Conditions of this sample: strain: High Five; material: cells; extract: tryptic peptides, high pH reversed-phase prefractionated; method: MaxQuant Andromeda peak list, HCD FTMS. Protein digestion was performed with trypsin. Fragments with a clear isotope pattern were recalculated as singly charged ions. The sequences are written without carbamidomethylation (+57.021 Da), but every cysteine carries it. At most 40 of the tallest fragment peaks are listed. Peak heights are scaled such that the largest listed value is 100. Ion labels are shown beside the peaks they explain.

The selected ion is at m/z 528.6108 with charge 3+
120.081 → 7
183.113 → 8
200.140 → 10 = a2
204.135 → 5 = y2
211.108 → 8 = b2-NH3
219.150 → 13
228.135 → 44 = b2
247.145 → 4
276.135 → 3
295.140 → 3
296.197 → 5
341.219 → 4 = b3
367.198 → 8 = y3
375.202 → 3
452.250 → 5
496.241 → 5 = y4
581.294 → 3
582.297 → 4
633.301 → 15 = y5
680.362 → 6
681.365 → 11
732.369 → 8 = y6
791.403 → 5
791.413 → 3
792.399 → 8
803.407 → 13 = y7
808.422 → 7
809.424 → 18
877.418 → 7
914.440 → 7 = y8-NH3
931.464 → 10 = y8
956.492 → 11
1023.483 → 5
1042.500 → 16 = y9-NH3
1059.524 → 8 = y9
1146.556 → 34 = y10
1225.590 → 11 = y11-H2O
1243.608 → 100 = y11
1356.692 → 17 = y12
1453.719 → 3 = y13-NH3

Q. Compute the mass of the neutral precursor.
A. Result 1582.811 Da; calc: (m/z − 1.00728) × 3.

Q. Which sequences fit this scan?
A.
- LNLPSQQAVHEYGK	0.99

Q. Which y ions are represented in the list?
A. y2, y3, y4, y5, y6, y7, y8, y9, y10, y11 and y12.

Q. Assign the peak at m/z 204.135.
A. The ion observed at m/z 204.135 is y2. It represents the last 2 residues (GK), charge 1+.